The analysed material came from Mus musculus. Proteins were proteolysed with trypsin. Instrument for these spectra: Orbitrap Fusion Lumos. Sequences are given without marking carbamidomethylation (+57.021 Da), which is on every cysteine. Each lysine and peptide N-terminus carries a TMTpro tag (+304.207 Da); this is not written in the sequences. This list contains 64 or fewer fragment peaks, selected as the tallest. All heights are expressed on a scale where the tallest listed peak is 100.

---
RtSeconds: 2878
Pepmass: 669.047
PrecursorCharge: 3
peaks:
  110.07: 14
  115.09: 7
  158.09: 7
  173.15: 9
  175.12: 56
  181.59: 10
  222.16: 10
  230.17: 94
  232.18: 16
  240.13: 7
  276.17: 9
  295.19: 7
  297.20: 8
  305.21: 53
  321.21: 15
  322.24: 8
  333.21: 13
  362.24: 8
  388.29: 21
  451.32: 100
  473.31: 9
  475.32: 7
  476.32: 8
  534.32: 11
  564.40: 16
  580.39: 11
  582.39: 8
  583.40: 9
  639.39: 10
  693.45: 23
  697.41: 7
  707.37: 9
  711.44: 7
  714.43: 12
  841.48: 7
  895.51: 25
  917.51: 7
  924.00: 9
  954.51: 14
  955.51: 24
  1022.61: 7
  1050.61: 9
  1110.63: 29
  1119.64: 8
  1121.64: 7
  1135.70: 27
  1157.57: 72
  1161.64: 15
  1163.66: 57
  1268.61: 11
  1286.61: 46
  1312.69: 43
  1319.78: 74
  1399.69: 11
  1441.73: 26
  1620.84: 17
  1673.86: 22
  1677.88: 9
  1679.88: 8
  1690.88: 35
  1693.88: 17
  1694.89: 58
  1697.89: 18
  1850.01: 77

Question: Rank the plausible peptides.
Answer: KEEDSDEIK - 99%

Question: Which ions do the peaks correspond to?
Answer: 305.21 [intact tag]; 451.32 [y_1]; 564.40 [y_2]; 693.45 [y_3]; 895.51 [y_5]; 1110.63 [b_4]; 1268.61 [y_8]; 1312.69 [b_6]; 1441.73 [b_7]

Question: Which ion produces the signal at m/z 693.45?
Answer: For m/z 693.45, the assignment is y_3: the last 3 residues (EIK), charge 1+.